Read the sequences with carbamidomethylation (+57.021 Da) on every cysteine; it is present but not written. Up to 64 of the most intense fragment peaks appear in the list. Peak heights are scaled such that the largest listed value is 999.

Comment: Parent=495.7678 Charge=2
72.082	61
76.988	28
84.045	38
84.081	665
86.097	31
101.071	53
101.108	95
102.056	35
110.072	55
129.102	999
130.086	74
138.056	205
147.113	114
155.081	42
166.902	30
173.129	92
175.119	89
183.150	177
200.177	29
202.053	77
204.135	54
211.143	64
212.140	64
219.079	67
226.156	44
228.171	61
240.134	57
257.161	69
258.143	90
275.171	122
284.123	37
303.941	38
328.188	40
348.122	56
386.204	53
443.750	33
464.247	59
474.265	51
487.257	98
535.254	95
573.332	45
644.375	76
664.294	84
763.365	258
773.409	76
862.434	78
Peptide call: KVVEMEQK (confident)
PTMs: none
Molecular formula: C42H75N11O14S
Precursor mass error: -0.5 ppm
Intensity explained: 67%
Backbone bonds with an ion: 6 of 7
Observed mass: 989.521 Da
Stretches of unproven order: M5-E6
Annotation: {"y1": 147.11, "y2": 275.17, "y4": 535.25, "y5": 664.29, "y6": 763.37, "y7": 862.43, "b2": 228.17, "y1-H2O": 129.10, "y1-NH3": 130.09, "y2-H2O": 257.16, "y2-NH3": 258.14, "y3-H2O": 386.20, "b2-NH3": 211.14, "a1": 101.11, "a2": 200.18, "precursor-NH3++": 487.26, "VVE internal": 328.19, "V immonium": 72.08, "E-H2O immonium": 84.05, "K-NH3 immonium": 84.08, "Q immonium": 101.07, "E immonium": 102.06}

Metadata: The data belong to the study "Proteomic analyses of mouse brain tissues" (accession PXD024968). Sample organism: Mus musculus. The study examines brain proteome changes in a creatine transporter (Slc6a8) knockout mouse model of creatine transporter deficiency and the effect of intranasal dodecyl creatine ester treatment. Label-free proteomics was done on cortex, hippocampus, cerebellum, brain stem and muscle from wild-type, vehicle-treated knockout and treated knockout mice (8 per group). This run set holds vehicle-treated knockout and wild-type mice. For digestion, trypsin was used. MS/MS on Q Exactive HF, fragmentation by HCD.